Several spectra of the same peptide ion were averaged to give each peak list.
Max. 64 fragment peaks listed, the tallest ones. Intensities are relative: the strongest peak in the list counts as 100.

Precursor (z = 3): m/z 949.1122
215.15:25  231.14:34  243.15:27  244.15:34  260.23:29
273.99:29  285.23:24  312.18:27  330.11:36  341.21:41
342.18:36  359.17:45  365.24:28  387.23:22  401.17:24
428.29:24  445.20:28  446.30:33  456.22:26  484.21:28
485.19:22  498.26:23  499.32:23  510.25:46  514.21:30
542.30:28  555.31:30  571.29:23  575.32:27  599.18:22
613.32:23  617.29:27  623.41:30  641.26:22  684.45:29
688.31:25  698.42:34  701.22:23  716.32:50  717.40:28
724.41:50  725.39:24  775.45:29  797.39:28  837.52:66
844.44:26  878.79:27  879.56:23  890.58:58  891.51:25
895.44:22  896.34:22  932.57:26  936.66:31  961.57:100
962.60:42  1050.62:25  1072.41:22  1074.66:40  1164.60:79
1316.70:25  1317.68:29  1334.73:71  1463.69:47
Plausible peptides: {"N(+0.98)DVDDGVQDIQN(+0.98)DVNQLADSLESVLK": 0.50, "N(+0.98)DVDDGVQDIQNDVN(+0.98)QLADSLESVLK": 0.45}
Protein: Uncharacterized protein YgaM (ygaM, P0ADQ7)
Protein positions: 8-33
Fragment matches, assuming the first: 231.14 = b2, 243.15 = y2-NH3, 260.23 = y2, 312.18 = b3-H2O, 330.11 = b3, 341.21 = y3-H2O, 359.17 = y3, 428.29 = y4-H2O, 445.20 = b4, 446.30 = y4, 542.30 = b5-H2O, 575.32 = y5, 599.18 = b6-H2O, 617.29 = b6, 688.31 = a7 or y6, 716.32 = b7, 717.40 = b7 13C, 775.45 = y7, 844.44 = b8, 890.58 = y8, 891.51 = y8 13C, 961.57 = y9, 962.60 = y9 13C, 1072.41 = b10, 1074.66 = y10, 1316.70 = y12

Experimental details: The material is from Escherichia coli. Fragmentation = HCD. Fragment tolerance: 0.5 m/z.